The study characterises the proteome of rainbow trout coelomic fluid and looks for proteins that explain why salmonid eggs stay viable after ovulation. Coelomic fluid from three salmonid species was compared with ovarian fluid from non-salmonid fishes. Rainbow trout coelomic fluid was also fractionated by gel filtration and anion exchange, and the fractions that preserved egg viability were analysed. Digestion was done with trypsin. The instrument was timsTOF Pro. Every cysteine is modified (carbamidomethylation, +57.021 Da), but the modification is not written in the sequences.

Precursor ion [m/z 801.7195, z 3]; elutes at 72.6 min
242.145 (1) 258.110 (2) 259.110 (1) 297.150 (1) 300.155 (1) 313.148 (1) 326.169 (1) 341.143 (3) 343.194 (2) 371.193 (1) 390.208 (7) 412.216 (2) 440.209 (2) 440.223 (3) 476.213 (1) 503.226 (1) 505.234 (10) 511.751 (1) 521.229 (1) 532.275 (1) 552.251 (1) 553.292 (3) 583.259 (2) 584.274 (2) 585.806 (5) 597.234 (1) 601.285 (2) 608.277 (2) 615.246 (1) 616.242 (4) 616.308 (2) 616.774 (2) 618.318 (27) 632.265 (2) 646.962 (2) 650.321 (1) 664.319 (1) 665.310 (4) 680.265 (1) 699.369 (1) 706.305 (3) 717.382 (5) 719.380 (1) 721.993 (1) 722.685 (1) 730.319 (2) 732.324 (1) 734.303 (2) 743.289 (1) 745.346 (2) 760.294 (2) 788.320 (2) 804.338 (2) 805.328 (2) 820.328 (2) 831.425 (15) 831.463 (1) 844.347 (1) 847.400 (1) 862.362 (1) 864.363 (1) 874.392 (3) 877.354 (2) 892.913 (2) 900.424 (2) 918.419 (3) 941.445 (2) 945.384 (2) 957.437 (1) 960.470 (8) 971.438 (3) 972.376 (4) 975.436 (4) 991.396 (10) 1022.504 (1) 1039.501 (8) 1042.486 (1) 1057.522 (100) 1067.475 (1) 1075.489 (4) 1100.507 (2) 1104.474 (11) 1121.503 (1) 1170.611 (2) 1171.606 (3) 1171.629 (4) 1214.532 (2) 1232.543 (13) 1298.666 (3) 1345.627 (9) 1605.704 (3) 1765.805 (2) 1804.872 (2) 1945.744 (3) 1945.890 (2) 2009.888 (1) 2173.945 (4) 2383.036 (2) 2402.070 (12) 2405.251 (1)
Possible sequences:
1. GEALTEEM[Oxidation]NIQLPENVIDGSAR picked at isotope +1 (prob. 90%)
Modified residues: oxidation on M8 | Bonds covered: 15 of 21 | Residues the ladder does not order: G1-A3, T5-E6, G19-R22
Ions assigned: 390.21 [y4], 505.23 [y5], 618.32 [y6], 717.38 [y7], 831.43 [y8], 960.47 [y9], 1057.52 [y10], 1170.61 [y11], 585.81 [y11++], 1298.67 [y12], 258.11 [b3], 371.19 [b4], 601.29 [b6], 730.32 [b7], 877.35 [b8], 991.40 [b9], 1104.47 [b10], 1232.54 [b11], 1345.63 [b12], 699.37 [y7-H2O], 1039.50 [y10-H2O], 892.91 [y16-NH3++], 957.44 [y17-NH3++], 1214.53 [b11-H2O], 343.19 [a4], 341.14 [internal-PEN], 440.21 [internal-PENV], 503.23 [internal-M[Oxidation]NIQ], 553.29 [internal-PENVI], 1171.61 [y11 M+1]